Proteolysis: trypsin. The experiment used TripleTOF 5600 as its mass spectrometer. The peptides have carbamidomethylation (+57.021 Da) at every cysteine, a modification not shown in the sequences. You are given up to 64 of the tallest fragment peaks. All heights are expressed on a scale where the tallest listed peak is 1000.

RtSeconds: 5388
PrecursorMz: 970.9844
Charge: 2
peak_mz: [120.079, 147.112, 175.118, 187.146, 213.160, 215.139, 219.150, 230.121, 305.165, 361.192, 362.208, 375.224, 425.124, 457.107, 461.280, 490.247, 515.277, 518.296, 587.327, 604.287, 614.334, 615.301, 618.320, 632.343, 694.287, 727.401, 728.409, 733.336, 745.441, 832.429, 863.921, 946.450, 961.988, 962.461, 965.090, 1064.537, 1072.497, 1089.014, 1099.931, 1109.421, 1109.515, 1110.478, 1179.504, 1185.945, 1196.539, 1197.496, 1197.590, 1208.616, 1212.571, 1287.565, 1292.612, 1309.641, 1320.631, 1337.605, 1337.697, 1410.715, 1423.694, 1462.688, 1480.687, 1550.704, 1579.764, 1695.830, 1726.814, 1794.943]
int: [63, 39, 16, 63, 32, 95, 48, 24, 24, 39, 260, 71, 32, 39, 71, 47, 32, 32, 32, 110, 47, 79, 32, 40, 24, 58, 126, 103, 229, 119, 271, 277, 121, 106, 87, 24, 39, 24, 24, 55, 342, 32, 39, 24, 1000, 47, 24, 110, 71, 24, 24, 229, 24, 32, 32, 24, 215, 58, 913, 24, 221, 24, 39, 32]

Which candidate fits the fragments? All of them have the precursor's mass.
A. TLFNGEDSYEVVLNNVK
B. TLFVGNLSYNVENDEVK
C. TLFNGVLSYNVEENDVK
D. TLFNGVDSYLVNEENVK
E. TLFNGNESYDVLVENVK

B

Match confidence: 99%
Peak annotations: 120.08 imm(F), 147.11 y1, 187.15 a2, 215.14 b2, 362.21 b3, 375.22 y3, 461.28 b4, 490.25 y4, 518.30 b5, 604.29 y5, 614.33 b6-H2O, 632.34 b6, 727.40 b7-H2O, 728.41 b7-NH3, 733.34 y6, 863.92 y15++, 946.45 y8, 961.99 parent-H2O++, 962.46 parent-NH3++, 1109.52 y9, 1179.50 y10-NH3, 1196.54 y10, 1208.62 b11, 1292.61 y11-NH3, 1309.64 y11, 1320.63 b12-NH3, 1337.70 b12, 1423.69 y12, 1462.69 y13-H2O, 1480.69 y13, 1579.76 y14, 1726.81 y15